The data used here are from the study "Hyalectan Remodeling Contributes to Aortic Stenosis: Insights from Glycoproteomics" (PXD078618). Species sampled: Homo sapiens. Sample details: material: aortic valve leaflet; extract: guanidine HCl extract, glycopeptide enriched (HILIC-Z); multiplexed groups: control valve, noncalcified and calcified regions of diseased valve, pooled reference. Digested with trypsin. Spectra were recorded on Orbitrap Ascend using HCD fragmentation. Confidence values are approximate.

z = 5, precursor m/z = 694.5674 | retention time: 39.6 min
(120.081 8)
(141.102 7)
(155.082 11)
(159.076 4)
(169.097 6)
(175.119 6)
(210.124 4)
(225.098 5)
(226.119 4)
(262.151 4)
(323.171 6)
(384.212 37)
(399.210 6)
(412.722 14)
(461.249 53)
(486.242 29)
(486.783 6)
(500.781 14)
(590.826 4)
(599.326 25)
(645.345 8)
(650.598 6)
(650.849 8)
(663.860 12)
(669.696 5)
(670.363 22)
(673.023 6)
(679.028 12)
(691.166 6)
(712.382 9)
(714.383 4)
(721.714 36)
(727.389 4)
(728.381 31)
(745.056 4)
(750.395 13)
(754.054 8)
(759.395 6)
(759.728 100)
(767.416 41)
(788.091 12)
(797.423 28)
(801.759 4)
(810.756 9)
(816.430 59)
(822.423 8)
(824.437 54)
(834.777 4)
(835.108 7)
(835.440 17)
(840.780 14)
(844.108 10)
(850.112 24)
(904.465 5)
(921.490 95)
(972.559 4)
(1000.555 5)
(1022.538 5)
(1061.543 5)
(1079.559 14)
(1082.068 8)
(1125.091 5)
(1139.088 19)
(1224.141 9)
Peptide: (tmtpro)-RTGFSFPTQEPRPQTQNLGTPGPALSHSR (near certain)
Modified residues: a TMTpro tag on the N-terminus
Intensity explained: 85%
Cleavages seen: 18 of 28
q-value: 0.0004
Precursor neutral mass: 3467.801 Da
Stretches of unproven order: R1-F6, P7-Q9, P11-Q14
What each peak is: 120.081: immonium F; 141.102: int PA-CO; 155.082: int PG; 159.076: int TG; 169.097: int PA; 175.119: y1; 225.098: int SH; 226.119: int PQ; 262.151: y2; 323.171: int PGPA; 384.212: y7++; 399.210: y3; 412.722: y8++; 461.249: y9++; 486.242: y4; 500.781: b6++; 590.826: b8-H2O++; 599.326: y5; 645.345: b14+++; 663.860: b9++; 670.363: y6; 679.028: b15+++; 691.166: precursor-NH3^5; 721.714: b16+++; 728.381: b10++; 750.395: y7-NH3; 759.395: y15-H2O++; 759.728: b17+++; 767.416: y7; 797.423: b18+++; 816.430: b19+++; 824.437: y8; 850.112: b20+++; 904.465: y9-NH3; 921.490: y9; 972.559: a6; 1000.555: b6; 1022.538: y10; 1061.543: y11-H2O; 1079.559: y11; 1082.068: b16++; 1139.088: b17++; 1224.141: b19++